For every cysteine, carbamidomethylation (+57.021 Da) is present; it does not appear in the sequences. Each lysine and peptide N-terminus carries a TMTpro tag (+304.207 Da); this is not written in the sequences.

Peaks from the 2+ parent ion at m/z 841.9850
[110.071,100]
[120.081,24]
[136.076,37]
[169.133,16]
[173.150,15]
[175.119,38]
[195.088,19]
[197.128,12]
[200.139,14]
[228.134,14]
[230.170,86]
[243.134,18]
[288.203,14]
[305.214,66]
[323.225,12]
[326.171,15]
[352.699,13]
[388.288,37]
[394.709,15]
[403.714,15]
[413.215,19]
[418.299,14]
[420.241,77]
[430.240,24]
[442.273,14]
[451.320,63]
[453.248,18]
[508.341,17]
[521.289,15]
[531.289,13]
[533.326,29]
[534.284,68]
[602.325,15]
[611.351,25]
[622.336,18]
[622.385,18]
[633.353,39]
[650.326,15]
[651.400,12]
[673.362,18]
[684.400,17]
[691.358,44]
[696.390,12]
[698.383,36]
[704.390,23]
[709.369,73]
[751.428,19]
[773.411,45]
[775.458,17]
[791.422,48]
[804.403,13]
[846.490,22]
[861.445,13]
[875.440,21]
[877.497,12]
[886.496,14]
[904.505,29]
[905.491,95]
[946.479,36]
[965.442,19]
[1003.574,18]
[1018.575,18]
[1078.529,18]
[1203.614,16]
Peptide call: LDLEAWAEK
Posterior probability: 90%
Modifications: only the fixed ones
Chemical formula: C65[13C]14H125N13[15N]4O22
Cleavages seen: 6 of 8
Source protein: Voltage-dependent calcium channel subunit alpha-2/delta-2 (CACNA2D2, Q9NY47)
Organism: Homo sapiens
Residues the ladder does not order: L3-E4, A7-E8
Assigned peaks:
y1	451.320
y3	651.400
b1	418.299
b2	533.326
b4	775.458
b5	846.490
tag ion	305.214

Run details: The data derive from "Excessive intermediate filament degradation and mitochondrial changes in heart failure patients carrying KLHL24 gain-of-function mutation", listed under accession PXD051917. The sample was sourced from Homo sapiens. Digestion: trypsin. Measured on Orbitrap Exploris 480 (HCD).